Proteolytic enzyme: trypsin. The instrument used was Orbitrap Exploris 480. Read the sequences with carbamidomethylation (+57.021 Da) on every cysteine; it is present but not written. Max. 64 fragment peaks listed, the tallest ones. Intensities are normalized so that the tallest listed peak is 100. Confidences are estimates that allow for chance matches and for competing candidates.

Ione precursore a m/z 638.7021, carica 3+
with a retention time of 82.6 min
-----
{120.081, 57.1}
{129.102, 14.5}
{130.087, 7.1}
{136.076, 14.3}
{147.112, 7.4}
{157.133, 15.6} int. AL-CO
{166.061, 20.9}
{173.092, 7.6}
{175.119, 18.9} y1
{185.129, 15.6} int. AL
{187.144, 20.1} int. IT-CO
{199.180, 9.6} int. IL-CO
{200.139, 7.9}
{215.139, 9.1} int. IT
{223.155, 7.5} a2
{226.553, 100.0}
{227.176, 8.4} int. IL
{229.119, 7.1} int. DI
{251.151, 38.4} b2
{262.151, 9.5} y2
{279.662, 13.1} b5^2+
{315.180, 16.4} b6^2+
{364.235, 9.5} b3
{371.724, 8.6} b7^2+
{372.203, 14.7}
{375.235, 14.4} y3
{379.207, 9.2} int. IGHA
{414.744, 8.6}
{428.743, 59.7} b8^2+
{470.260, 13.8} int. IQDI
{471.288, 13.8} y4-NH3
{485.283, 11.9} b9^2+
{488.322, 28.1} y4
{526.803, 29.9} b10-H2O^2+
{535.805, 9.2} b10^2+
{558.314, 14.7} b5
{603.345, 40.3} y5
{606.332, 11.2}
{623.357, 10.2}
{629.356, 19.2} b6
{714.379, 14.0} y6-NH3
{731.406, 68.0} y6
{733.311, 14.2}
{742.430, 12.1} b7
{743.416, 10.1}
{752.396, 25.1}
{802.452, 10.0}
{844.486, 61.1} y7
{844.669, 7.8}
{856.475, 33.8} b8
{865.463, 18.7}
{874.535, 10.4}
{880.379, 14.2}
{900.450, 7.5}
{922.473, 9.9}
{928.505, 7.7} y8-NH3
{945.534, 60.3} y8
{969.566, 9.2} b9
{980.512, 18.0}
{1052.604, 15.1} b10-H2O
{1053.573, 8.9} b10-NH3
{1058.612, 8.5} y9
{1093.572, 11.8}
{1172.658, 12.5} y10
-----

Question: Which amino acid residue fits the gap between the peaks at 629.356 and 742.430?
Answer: Gap 113.074: leucine or isoleucine (L/I), residue mass 113.084.

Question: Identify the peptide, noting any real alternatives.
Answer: IHIGHALNITIQDILSR (confidence 0.99)

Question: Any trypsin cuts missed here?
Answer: No.

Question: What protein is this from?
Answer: Valine--tRNA ligase (valS, A0ABX5QU96), residues 48 to 64.